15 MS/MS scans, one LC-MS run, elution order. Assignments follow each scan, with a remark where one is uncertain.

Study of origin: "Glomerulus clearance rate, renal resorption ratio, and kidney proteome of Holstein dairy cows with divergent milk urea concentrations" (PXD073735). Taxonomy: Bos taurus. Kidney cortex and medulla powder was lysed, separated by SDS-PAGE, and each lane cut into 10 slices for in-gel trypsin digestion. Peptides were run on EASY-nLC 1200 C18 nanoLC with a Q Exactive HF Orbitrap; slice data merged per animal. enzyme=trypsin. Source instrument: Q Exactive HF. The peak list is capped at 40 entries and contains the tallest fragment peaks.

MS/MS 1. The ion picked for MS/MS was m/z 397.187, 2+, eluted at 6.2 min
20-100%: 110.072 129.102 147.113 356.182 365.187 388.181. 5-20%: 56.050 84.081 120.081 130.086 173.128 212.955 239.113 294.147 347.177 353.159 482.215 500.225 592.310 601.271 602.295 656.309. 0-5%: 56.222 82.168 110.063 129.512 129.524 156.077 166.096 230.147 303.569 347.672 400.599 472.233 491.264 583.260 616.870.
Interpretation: no confident match
Neutral mass: 792.359 Da

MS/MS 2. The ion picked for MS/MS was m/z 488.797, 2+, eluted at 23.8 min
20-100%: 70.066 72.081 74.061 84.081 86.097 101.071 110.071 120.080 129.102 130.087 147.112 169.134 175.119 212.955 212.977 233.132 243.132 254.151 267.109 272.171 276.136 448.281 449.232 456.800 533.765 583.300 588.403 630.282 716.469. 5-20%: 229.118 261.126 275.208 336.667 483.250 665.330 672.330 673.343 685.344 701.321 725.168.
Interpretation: M(ox)LQSLIKK (0.65); another sequence or form (0.35)
Neutral mass: 975.579 Da
Fragment matches: y1+ 147.112, y2+ 275.208, y5+ 588.403, y6+ 716.469, b2+ 261.126, y1-H2O+ 129.102, y1-NH3+ 130.087, a2+ 233.132, parent-CH4SO++ 456.800, immonium K-NH3 84.081, immonium L/I 86.097, immonium Q 101.071

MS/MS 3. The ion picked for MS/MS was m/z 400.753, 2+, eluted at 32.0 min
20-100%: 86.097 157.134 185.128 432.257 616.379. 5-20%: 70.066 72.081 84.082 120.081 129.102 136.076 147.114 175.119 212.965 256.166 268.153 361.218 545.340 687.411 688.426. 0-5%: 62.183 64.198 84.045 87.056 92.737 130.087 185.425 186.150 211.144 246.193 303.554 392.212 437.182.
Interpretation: LAALASVR (0.95)
Intensity explained: 74%
Backbone bonds with an ion: 6 of 7
Neutral mass: 799.491 Da
Residues the ladder does not order: S6-V7
Fragment matches: y1+ 175.119, y3+ 361.218, y4+ 432.257, y5+ 545.340, y6+ 616.379, y7+ 687.411, b2+ 185.128, b3+ 256.166, a2+ 157.134, immonium V 72.081, immonium L/I 86.097

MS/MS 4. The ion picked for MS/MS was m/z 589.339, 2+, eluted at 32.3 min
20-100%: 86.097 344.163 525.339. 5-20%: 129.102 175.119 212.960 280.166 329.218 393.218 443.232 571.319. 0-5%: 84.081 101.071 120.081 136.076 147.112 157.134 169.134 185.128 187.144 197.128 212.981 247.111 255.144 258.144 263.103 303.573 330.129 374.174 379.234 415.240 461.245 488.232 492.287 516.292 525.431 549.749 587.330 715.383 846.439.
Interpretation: not identified
Neutral mass: 1176.663 Da

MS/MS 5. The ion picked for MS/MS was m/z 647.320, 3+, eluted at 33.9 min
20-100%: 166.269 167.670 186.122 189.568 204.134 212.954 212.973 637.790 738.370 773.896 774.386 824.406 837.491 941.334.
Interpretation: SGFTASTQAQKDEDGLVGK isolated at M+1 (0.30); KFAIHGDPKASGHEM(ox)NGK (0.10); another sequence or form (0.60)
Neutral mass: 1938.938 Da (M+1 peak)
Fragment matches, assuming the first: y2+ 204.134, y14++ 738.370, y15++ 773.896, y16++ 824.406, y2-H2O+ 186.122

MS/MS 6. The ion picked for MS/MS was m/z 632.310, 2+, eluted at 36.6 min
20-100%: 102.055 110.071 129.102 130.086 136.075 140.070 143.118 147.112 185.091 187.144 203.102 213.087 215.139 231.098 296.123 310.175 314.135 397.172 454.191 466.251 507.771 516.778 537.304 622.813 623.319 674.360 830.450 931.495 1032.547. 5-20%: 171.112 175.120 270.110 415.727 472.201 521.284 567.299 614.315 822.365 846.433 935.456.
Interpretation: not identified
Neutral mass: 1262.605 Da

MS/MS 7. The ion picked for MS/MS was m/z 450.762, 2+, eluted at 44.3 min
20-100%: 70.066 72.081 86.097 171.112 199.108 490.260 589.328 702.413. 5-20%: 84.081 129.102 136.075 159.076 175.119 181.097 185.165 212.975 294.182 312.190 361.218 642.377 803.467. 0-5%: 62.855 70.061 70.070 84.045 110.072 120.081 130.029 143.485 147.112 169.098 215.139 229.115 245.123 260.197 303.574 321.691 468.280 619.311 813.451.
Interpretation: no reliable match
Neutral mass: 899.509 Da

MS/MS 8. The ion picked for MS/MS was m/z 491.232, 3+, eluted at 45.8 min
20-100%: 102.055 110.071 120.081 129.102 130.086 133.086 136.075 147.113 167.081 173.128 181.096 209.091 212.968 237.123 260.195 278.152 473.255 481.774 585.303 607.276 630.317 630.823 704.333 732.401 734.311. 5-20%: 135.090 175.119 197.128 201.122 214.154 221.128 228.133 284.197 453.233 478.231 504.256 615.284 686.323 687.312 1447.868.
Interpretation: unidentified
Neutral mass: 1470.674 Da

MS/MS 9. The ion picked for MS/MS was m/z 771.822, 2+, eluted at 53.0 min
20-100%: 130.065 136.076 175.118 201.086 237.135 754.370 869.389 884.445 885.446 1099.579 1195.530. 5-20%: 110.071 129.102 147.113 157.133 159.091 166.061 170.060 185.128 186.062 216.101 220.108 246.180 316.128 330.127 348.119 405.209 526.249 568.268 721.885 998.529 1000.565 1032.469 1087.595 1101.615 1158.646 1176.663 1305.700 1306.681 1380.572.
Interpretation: not identified
Neutral mass: 1541.629 Da

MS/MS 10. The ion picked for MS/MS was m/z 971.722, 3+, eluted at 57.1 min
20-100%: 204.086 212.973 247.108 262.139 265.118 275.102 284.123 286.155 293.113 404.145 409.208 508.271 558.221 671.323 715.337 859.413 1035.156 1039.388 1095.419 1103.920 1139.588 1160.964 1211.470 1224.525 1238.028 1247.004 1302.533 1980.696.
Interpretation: none found
Neutral mass: 2912.144 Da

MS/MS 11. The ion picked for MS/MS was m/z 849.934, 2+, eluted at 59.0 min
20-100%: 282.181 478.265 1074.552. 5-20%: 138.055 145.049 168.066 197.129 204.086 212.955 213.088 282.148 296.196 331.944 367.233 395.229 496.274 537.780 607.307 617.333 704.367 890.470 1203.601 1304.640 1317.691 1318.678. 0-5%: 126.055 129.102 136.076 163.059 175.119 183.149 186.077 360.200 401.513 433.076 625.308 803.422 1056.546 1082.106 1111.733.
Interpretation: unassigned
Neutral mass: 1697.853 Da

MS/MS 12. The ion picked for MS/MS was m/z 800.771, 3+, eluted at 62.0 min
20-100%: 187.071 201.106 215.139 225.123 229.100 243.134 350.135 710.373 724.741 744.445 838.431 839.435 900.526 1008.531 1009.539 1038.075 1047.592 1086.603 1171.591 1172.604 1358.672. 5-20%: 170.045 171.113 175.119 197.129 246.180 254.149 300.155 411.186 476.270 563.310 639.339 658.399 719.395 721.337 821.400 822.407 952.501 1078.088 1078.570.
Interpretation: no confident match
Neutral mass: 2399.291 Da
Some peaks fit a peptide that may have been co-isolated: ELGEYGLQAYTEVK (2+), giving b2+ 243.134, y2+ 246.180, b3+ 300.155, y4+ 476.270, y5+ 639.339, y6+ 710.373, y7+ 838.431, y9+ 1008.531

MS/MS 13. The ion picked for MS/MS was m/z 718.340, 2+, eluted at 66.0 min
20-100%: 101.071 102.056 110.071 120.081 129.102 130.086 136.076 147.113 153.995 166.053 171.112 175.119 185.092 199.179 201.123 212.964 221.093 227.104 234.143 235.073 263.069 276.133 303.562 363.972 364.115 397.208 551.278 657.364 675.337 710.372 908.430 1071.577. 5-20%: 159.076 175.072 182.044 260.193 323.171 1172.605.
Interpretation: unidentified
Neutral mass: 1434.665 Da

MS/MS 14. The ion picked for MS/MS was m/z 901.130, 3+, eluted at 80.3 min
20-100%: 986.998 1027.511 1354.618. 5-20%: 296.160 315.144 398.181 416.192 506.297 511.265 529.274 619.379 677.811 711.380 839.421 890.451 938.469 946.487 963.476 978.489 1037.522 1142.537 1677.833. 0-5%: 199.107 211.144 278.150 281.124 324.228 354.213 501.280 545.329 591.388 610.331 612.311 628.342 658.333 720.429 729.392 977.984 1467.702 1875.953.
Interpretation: unidentified
Neutral mass: 2700.368 Da

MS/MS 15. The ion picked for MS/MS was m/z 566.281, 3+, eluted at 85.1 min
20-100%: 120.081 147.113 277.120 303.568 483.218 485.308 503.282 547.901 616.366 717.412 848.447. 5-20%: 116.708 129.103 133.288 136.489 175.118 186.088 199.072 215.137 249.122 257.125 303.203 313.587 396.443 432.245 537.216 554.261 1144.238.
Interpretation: unidentified
Neutral mass: 1695.821 Da